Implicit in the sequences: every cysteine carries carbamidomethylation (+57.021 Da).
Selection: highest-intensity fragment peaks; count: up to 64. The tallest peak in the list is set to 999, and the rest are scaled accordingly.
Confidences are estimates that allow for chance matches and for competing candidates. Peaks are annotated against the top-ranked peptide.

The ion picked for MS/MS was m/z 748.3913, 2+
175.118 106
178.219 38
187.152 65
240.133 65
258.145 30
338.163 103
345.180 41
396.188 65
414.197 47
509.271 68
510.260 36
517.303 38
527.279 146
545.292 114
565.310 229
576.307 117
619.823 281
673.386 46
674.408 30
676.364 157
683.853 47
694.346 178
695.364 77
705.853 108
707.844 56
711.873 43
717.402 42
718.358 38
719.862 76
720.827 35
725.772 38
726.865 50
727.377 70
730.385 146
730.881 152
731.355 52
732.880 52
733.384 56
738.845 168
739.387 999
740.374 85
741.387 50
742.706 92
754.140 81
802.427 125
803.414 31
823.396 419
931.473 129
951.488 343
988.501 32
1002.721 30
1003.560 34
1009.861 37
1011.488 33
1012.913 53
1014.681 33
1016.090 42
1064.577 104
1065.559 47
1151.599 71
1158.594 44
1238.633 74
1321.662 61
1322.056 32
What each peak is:
* 175.118 = y1+
* 565.310 = y5+
* 694.346 = y6+
* 823.396 = y7+
* 951.488 = y8+
* 1064.577 = y9+
* 1151.599 = y10+
* 576.307 = y10++
* 1238.633 = y11+
* 619.823 = y11++
* 676.364 = y12++
* 258.145 = b3+
* 345.180 = b4+
* 545.292 = b6+
* 673.386 = b7+
* 802.427 = b8+
* 931.473 = b9+
* 988.501 = b10+
* 1158.594 = b12+
* 1321.662 = b13+
* 240.133 = b3-H2O+
* 414.197 = b5-H2O+
* 527.279 = b6-H2O+
* 739.387 = p-H2O++
Match: GSLSSLKEEGGLYR
Match probability: 99%
Elemental formula: C64H106N18O23
Precursor error: +0.2 ppm
Share of listed intensity explained: 62%
Bond coverage: 11 of 13
Neutral mass: 1494.768 Da

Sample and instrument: Recorded for this sample: run type: standard. Fragmentation type: HCD. These are synthetic peptides, not a digest.